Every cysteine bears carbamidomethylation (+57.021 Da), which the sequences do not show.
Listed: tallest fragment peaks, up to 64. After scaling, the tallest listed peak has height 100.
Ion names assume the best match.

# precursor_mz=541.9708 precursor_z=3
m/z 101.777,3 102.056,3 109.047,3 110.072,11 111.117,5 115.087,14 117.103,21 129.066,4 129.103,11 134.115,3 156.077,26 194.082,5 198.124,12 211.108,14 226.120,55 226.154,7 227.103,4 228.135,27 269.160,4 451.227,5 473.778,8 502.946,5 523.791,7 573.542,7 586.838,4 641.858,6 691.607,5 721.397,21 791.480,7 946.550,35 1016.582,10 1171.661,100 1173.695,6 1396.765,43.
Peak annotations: {"156.077": "y_1 +H", "269.160": "y_2 +L", "721.397": "y_6", "946.550": "y_8 +PK", "473.778": "y_8^2+", "1171.661": "y_10 +PQ", "1396.765": "y_12 +PQ", "228.135": "b_2 +VQ", "211.108": "b_2-NH3", "198.124": "int QP-CO", "226.120": "int QP", "226.154": "int PK", "110.072": "imm(H)"}
Candidates:
1. VQPQPQPKPQVQLH, 90%
Precursor mass error: +0.8 ppm; Explained intensity: 72%; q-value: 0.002; Protein match: Zyxin (ZYX, Q15942); Residues: 224-237; Species: Homo sapiens; Order not fixed by the main ion series: V1-Q2, P3-Q4, P5-Q6, P7-K8, P9-Q12

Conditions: Source organism: Homo sapiens. Experimental condition: material: serum. Enzyme: none (no digestion step). What were the spectra measured on? Q Exactive.